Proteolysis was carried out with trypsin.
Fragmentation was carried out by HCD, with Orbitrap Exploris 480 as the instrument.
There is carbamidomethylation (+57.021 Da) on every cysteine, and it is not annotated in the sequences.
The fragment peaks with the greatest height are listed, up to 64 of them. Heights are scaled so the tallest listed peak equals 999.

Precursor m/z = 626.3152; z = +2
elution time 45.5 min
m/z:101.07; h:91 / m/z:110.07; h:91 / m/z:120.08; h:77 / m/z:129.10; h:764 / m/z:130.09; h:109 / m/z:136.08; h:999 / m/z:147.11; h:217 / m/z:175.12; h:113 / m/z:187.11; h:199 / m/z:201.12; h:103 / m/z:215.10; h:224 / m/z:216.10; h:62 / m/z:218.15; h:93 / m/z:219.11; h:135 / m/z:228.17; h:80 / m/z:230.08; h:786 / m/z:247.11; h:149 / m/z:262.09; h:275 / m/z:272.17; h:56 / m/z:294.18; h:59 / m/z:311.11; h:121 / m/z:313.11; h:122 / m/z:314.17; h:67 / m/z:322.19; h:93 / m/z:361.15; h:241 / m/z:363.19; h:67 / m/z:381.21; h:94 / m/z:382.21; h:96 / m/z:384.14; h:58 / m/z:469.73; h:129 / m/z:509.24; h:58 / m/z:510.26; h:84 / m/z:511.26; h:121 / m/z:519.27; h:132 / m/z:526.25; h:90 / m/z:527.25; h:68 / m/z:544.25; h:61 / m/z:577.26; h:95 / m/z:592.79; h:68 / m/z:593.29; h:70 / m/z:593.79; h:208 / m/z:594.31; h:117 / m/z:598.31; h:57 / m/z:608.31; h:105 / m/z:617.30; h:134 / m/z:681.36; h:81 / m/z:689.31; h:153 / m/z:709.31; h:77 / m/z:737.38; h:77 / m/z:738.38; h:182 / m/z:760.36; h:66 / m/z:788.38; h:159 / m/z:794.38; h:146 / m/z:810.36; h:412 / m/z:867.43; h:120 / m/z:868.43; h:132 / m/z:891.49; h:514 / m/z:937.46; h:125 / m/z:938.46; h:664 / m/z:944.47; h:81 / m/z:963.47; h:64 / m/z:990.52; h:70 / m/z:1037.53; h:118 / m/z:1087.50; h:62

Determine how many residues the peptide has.
A total of 10 residues.

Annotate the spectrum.
* 175.12 = y1 +R
* 322.19 = y2 +F
* 709.31 = y5 +EEE
* 810.36 = y6 +T
* 938.46 = y7 +K
* 469.73 = y7 2+
* 1037.53 = y8 +V
* 519.27 = y8 2+
* 215.10 = b2 +DV
* 314.17 = b3 +V
* 510.26 = y8-H2O 2+
* 187.11 = a2
* 617.30 = precursor-H2O 2+
* 120.08 = imm(F)

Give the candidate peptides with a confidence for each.
DVVKTEEEFR, near certain
Likely interfering peptide: YKKPTDGAAGVVYYTDK (3+), giving y1 147.11, y3 363.19, y4 526.25, y5 689.31, y6 788.38, y8 944.47